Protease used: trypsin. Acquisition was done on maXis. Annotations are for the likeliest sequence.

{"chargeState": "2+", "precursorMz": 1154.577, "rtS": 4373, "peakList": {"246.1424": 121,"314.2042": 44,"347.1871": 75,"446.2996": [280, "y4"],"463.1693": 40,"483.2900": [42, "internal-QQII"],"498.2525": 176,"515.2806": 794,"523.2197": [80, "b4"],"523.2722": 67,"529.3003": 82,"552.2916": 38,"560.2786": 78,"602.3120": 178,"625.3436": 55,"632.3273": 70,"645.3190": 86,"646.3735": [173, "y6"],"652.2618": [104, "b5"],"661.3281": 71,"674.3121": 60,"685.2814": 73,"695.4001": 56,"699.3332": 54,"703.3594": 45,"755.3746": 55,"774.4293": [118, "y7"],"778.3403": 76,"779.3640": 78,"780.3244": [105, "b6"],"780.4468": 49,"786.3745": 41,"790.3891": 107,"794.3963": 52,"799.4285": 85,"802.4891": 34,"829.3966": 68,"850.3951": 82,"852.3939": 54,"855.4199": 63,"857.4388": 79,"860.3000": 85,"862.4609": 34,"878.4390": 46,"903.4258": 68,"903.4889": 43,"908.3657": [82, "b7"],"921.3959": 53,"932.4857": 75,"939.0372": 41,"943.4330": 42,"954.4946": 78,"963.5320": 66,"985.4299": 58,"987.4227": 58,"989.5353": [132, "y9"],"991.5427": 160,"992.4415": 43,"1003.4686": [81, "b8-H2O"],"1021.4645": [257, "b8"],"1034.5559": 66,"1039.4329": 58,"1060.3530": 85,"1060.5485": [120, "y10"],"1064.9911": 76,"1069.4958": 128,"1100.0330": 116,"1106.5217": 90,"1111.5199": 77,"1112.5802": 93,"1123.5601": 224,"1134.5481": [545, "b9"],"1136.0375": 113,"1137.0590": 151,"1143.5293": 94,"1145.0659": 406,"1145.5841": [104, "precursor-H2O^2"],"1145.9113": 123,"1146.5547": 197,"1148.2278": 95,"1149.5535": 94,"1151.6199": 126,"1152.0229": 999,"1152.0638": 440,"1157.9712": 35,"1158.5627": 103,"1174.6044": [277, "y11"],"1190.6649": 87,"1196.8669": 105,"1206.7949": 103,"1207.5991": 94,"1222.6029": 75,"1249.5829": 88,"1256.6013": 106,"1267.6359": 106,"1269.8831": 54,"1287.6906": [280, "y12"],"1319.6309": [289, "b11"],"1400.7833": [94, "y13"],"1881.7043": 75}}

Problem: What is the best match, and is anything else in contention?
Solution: MYDLEQQIINASQQAESLVK 99%

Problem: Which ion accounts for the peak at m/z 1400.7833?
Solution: The peak at m/z 1400.7833 belongs to y13, i.e. the last 13 residues (IINASQQAESLVK), charge 1+.

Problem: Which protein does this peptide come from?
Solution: Sorting nexin 2B (SNX2B, B9DFS6), residues 347 to 366; it is shared, with other genes numbering 2.

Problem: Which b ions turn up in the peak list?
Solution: b4, b5, b6, b7, b8, b9 and b11.

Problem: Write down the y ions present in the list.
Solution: y4, y6, y7, y9, y10, y11, y12 and y13.